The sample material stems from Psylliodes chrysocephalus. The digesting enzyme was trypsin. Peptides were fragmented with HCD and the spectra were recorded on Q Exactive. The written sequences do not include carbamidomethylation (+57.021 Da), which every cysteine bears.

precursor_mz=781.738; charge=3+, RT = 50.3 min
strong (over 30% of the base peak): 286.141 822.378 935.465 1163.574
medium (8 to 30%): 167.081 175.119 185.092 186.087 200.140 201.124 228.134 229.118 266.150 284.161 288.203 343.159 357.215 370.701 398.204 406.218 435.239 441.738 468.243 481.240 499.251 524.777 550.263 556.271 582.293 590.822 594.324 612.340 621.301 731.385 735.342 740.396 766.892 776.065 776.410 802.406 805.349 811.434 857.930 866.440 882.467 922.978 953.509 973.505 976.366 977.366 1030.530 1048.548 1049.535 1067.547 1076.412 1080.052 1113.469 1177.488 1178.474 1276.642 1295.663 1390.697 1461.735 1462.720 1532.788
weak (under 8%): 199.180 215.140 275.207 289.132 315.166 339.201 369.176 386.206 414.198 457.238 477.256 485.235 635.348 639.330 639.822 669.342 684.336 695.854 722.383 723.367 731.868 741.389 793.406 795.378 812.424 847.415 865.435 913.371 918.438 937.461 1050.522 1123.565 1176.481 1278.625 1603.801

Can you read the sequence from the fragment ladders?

Precursor: m/z 781.738; charge: 3+; neutral mass: 2342.192 Da.

y ions in order from the C-terminus, measured from water plus a proton (19.018):
y2 275.207: +256.189 = tentatively K + K
y3 435.239: +160.032 = C(+57.02)
y4 550.263: +115.024 = D
y5 621.301: +71.038 = A
y6 735.342: +114.041 = N
y7 822.378: +87.036 = S
y8 935.465: +113.087 = L/I
y9 1048.548: +113.083 = L/I
y10 1163.574: +115.026 = D
y11 1276.642: +113.068 = L/I
y12 1390.697: +114.055 = N
y13 1461.735: +71.038 = A
y14 1532.788: +71.053 = A
From the final y ion to the full peptide (MH+): 810.41 = a gap that this step does not resolve

b series, reading in from the N-terminus, initial value a proton (1.007):
b2 185.092: +184.085 = maybe P + S; order not shown
b3 284.161: +99.069 = V
b4 398.204: +114.043 = N
b5 499.251: +101.047 = T
b6 612.340: +113.089 = L/I
b7 740.396: +128.056 = Q
b8 811.434: +71.038 = A
b9 882.467: +71.033 = A
b10 953.509: +71.042 = A
b11 1067.547: +114.038 = N
b13 1295.663: +228.116 = maybe D + L/I, or E + V; order not shown

What the steps support is [184.085]VNTLQAAANLDLLSNADC[256.189]; they leave the rest open. L is written for L/I.

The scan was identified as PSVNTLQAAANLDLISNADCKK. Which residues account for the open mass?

PS weighs 184.085, for the gap of 184.085.
KK weighs 256.190, for the gap of 256.189.
Total: 2342.190 Da calculated, 2342.192 Da from the precursor.

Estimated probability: 99%
Ion assignments:
167.081 → b2-H2O
185.092 → b2
186.087 → int AN
200.140 → int NL-CO
201.124 → int IS
215.140 → int TL
228.134 → int NL
229.118 → int LD
266.150 → b3-H2O
275.207 → y2
284.161 → b3
289.132 → int CK
315.166 → int VNT
343.159 → int NLD
386.206 → int ISNA
398.204 → b4
414.198 → int ANLD
435.239 → y3
457.238 → int NTLQ
468.243 → y8++
481.240 → b5-H2O
499.251 → b5
524.777 → y9++
550.263 → y4
582.293 → y10++
594.324 → b6-H2O
612.340 → b6
621.301 → y5
695.854 → y12++
722.383 → b7-H2O
723.367 → b7-NH3
731.385 → y13++
735.342 → y6
740.396 → b7
766.892 → y14++
776.065 → p-NH3+++
793.406 → b8-H2O
802.406 → y15++
805.349 → y7-NH3
811.434 → b8
822.378 → y7
857.930 → y16-NH3++
865.435 → b9-NH3
866.440 → y16++
882.467 → b9
918.438 → y8-NH3
922.978 → y17++
935.465 → y8
953.509 → b10
973.505 → y18++
1030.530 → y19++
1048.548 → y9
1049.535 → b11-H2O
1050.522 → b11-NH3
1067.547 → b11
1080.052 → y20++
1123.565 → y21++
1163.574 → y10
1276.642 → y11
1278.625 → b13-NH3
1295.663 → b13
1390.697 → y12
1461.735 → y13
1532.788 → y14
1603.801 → y15